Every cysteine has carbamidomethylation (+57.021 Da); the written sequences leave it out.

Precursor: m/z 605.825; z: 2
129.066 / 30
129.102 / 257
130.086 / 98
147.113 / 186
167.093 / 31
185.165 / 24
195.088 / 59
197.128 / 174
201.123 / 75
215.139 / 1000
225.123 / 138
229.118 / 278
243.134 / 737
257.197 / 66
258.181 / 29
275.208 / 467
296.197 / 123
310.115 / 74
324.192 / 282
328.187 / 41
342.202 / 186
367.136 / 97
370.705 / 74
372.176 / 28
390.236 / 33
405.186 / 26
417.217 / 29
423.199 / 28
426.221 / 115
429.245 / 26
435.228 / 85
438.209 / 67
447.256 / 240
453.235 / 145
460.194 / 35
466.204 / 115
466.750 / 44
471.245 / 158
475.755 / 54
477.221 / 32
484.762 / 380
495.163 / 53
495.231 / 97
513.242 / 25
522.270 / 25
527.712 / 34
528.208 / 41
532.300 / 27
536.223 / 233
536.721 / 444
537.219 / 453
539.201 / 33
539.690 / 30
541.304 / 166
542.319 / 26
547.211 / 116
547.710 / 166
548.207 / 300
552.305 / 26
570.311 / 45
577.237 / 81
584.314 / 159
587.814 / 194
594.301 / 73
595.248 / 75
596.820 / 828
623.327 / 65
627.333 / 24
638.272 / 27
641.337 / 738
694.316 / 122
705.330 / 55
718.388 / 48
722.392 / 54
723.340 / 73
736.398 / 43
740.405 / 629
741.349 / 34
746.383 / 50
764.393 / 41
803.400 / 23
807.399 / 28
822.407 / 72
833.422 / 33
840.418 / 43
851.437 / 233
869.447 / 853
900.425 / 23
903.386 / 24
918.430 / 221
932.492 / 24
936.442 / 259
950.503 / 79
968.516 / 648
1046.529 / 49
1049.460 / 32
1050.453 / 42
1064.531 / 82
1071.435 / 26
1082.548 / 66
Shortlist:
#1 ELVEVGHGDKK, high
Modifications: none | Formula: C52H87N15O18 | Theoretical neutral mass: 1209.6354 Da | Backbone bonds with an ion: 10 of 10 | Precursor neutral mass: 1209.635 Da | Residues whose order the peaks leave open: none
Peak annotations:
m/z 129.102: y1-18
m/z 130.086: y1-17
m/z 147.113: y1
m/z 167.093: int. GH-28
m/z 195.088: int. GH
m/z 201.123: int. VE-28
m/z 215.139: a2
m/z 225.123: b2-18
m/z 229.118: int. VE
m/z 243.134: b2
m/z 257.197: y2-18
m/z 258.181: y2-17
m/z 275.208: y2
m/z 310.115: int. HGD
m/z 324.192: b3-18
m/z 328.187: int. VEV
m/z 342.202: b3
m/z 367.136: int. GHGD
m/z 370.705: y7^2+
m/z 390.236: y3
m/z 423.199: int. EVGH
m/z 426.221: y8-18^2+
m/z 429.245: y4-18
m/z 435.228: y8^2+
m/z 438.209: int. HGDK
m/z 447.256: y4
m/z 453.235: b4-18
m/z 471.245: b4
m/z 475.755: y9-18^2+
m/z 484.762: y9^2+
m/z 532.300: y10-18^2+
m/z 541.304: y10^2+
m/z 542.319: a5
m/z 552.305: b5-18
m/z 570.311: b5
m/z 584.314: y5
m/z 596.820: prec-18^2+
m/z 623.327: y6-18
m/z 627.333: b6
m/z 641.337: y6
m/z 722.392: y7-18
m/z 736.398: a7
m/z 740.405: y7
m/z 746.383: b7-18
m/z 764.393: b7
m/z 803.400: b8-18
m/z 851.437: y8-18
m/z 869.447: y8
m/z 918.430: b9-18
m/z 936.442: b9
m/z 950.503: y9-18
m/z 968.516: y9
m/z 1046.529: b10-18
m/z 1064.531: b10

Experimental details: Proteins were proteolysed with trypsin. The instrument in this experiment was Q Exactive HF.